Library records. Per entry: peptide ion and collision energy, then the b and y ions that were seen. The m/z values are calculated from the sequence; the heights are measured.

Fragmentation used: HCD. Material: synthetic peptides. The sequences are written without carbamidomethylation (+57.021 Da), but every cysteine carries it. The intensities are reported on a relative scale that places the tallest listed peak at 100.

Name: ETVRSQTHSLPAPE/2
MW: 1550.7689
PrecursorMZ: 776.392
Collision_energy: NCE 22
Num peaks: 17
245.11 64 y2
316.15 3 y3
413.20 72 y4
513.75 6 b9^2+
526.29 8 y5
570.29 14 b10^2+
618.82 8 b11^2+
654.34 100 b12^2+
701.36 4 b6
702.87 9 b13^2+
711.87 6 y13^2+
750.38 3 y7
851.43 3 y8
939.46 12 b8
1026.50 7 b9
1139.58 74 b10
1307.67 20 b12

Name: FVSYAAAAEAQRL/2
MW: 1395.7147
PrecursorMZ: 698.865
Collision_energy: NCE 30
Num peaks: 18
247.14 61 b2
288.20 9 y2
334.18 31 b3
416.26 10 y3
487.30 26 y4
497.24 3 b4
532.28 1 y10^2+
568.28 7 b5
616.34 34 y5
639.31 4 b6
687.38 63 y6
710.35 3 b7
758.42 77 y7
829.45 100 y8
900.49 75 y9
1063.55 26 y10
1150.59 94 y11
1249.65 2 y12

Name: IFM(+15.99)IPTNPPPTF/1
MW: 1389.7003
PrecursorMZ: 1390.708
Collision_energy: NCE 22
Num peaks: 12
408.20 2 b3
461.24 2 y4
521.28 3 b4
558.29 100 y5
618.33 2 b5
672.34 5 y6
833.42 28 b7
870.44 32 y8
930.48 13 b8
983.52 3 y9
1027.53 3 b9
1225.63 3 b11

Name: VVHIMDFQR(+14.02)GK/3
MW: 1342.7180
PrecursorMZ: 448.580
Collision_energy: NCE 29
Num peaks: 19
147.11 3 y1
199.14 10 b2
204.13 6 y2
325.19 45 y5^2+
336.20 24 b3
374.25 7 y3
382.71 6 y6^2+
448.23 44 y7^2+
449.29 7 b4
502.31 17 y4
504.77 36 y8^2+
573.30 100 y9^2+
580.33 1 b5
622.83 14 y10^2+
649.38 16 y5
695.35 11 b6
764.40 24 y6
895.45 51 y7
1008.53 17 y8

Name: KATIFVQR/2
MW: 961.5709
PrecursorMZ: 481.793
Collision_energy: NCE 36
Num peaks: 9
175.12 32 y1
200.14 16 b2
301.19 2 b3
303.18 6 y2
402.25 14 y3
549.31 54 y4
662.40 33 y5
763.45 87 y6
834.48 100 y7

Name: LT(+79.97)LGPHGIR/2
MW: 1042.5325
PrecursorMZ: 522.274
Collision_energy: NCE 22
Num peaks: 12
175.12 15 y1
295.11 20 b2
345.22 21 y3
375.22 100 y7^2+
465.21 9 b4
465.73 16 y8^2+
482.28 16 y4
579.34 21 y5
636.36 69 y6
699.32 11 b6
749.44 41 y7
869.43 11 b8

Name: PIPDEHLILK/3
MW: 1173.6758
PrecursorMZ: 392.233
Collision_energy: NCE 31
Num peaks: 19
147.11 57 y1
211.14 35 b2
260.20 39 y2
312.22 5 y5^2+
345.17 6 b6^2+
373.28 14 y3
376.74 4 y6^2+
401.71 4 b7^2+
423.22 2 b4
434.25 8 y7^2+
482.78 100 y8^2+
486.36 17 y4
552.27 2 b5
623.42 13 y5
689.33 5 b6
752.47 18 y6
802.41 2 b7
867.49 37 y7
964.55 4 y8

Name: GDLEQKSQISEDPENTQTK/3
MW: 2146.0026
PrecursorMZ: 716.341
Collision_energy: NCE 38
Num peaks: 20
147.11 7 y1
173.06 5 b2
248.16 16 y2
286.14 15 b3
376.22 9 y3
409.21 37 y7^2+
415.18 13 b4
466.72 2 y8^2+
477.27 17 y4
543.24 10 b5
591.31 29 y5
720.35 20 y6
758.37 12 b7
802.89 2 y14^2+
817.41 100 y7
886.43 20 b8
932.43 22 y8
999.51 5 b9
1061.47 7 y9
1148.51 17 y10